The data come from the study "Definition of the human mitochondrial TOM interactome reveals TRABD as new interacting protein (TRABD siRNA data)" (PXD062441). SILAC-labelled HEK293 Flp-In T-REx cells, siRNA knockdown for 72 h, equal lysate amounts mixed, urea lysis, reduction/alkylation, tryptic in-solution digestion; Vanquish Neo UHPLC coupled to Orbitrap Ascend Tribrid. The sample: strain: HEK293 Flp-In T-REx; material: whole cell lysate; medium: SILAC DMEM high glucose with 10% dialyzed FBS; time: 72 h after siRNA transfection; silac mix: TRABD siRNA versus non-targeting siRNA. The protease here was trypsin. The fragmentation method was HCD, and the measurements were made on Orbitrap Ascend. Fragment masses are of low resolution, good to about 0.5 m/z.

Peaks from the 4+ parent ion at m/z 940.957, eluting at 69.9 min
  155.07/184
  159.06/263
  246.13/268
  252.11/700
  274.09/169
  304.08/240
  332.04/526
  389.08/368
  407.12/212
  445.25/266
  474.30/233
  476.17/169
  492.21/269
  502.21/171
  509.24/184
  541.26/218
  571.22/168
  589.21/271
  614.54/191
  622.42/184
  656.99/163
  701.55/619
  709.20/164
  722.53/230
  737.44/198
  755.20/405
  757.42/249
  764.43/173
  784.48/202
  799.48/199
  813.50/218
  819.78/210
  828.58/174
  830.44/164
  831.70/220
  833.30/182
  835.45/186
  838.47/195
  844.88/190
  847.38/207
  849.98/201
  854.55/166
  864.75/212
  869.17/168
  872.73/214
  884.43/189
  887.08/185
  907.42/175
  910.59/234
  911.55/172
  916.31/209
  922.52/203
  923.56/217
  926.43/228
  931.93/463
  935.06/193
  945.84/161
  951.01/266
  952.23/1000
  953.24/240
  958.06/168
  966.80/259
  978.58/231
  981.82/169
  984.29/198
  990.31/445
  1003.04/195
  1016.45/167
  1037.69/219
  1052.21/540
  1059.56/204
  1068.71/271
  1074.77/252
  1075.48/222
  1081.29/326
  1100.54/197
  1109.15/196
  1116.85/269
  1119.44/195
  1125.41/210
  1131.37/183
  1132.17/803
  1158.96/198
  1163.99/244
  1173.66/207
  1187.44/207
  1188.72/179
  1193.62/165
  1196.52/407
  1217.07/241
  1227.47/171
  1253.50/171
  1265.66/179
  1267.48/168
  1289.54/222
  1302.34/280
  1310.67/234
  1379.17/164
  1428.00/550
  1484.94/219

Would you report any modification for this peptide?
Yes, it bears carbamidomethylation on C25 and a heavy SILAC label on K34.

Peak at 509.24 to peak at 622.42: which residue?
The residue matching the gap of 113.18 is leucine or isoleucine (L/I), residue mass 113.08.

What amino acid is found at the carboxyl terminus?
It is lysine (K).

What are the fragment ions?
155.07 is y1 +K(+8) | 252.11 is y2 +P | 509.24 is y5 +SAV | 622.42 is y6 +I | 737.44 is y7 +D | 923.56 is y8 +W | 1196.52 is y10 +C(cam)L | 1068.71 is y19²⁺ | 1125.41 is y20²⁺ +L | 1193.62 is y21²⁺ +H | 1265.66 is y23²⁺ +SG | 1379.17 is y25²⁺ +NL | 1428.00 is y26²⁺ +P | 952.23 is y26³⁺ | 1484.94 is y27²⁺ +N | 990.31 is y27³⁺ | 1052.21 is y28³⁺ +W | 1081.29 is y29³⁺ +S | 407.12 is b4 | 907.42 is b8 | 813.50 is b15²⁺ | 332.04 is b3-H2O | 389.08 is b4-H2O | 502.21 is b5-H2O | 589.21 is b6-H2O | 1100.54 is b10-H2O | 492.21 is y5-NH3 or a5 | 159.06 is imm. W

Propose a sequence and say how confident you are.
EGYGLSWNPNLSGHLLSASDDHTIC(cam)LWDISAVPK(+8)
Confidence in the match: firm

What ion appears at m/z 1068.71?
What appears at m/z 1068.71 is y19²⁺, namely the last 19 residues (LSASDDHTICLWDISAVPK), charge 2+.